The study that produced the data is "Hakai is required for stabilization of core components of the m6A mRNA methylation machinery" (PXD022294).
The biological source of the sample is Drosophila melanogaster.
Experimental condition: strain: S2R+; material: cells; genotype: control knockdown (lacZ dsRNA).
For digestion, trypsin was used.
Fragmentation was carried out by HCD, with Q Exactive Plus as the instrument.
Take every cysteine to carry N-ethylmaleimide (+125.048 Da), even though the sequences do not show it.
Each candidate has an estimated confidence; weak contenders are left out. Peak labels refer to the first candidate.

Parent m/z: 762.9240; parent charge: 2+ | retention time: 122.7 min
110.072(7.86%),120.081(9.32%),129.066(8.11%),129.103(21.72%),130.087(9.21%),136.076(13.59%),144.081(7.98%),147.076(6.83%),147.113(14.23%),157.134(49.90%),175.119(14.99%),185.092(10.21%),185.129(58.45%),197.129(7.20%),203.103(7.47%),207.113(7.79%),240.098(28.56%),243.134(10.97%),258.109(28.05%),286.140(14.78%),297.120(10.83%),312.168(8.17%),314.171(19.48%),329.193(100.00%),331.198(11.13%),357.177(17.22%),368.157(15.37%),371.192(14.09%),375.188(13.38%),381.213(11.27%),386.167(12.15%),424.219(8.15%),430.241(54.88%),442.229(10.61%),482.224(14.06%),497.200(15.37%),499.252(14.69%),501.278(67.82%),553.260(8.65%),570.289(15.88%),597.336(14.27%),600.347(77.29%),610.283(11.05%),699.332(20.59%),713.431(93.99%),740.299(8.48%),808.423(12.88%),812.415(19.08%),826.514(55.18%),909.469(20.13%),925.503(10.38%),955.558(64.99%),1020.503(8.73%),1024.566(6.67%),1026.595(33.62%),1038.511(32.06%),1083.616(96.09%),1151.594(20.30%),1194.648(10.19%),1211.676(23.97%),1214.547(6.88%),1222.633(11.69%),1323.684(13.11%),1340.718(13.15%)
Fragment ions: internal-GA = 129.066, a2 = 157.134, y1 = 175.119, b2 = 185.129, internal-EQ-H2O = 240.098, internal-LE = 243.134, internal-EQ = 258.109, y3-NH3 = 312.168, b3 = 314.171, y3 = 329.193, internal-LEQ = 371.192, internal-EQGA = 386.167, b4-H2O = 424.219, y4 = 430.241, b4 = 442.229, b5-NH3 = 482.224, b5 = 499.252, y5 = 501.278, b6-NH3 = 553.260, b6 = 570.289, y12-H2O²⁺ = 597.336, y6 = 600.347, b7 = 699.332, y7 = 713.431, b8 = 812.415, y8 = 826.514, b9 = 925.503, y9 = 955.558, b10 = 1024.566, y10 = 1026.595, y11 = 1083.616, y12-NH3 = 1194.648, y12 = 1211.676, y13-NH3 = 1323.684, y13 = 1340.718
Suggested sequence: ALEQGAEIIVATPGR (prob. 99%)
Modifications: none
Chemical formula: C66H113N19O22
Intensity explained: 75%
Cleavages seen: 12 of 14
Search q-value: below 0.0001
From protein: ATP-dependent RNA helicase DDX42 (DmRH27, Q9VTC1)
Taxon: Drosophila melanogaster
Stretches of unproven order: A1-L2, P13-G14
Looks chimeric with: TTTAIETGQEIFSK (2+, m/z 763.39): y1 = 147.113, b2 = 203.103, b4 = 375.188, y3 = 381.213, y7 = 808.423, y8 = 909.469, y9 = 1038.511, y10 = 1151.594, y11 = 1222.633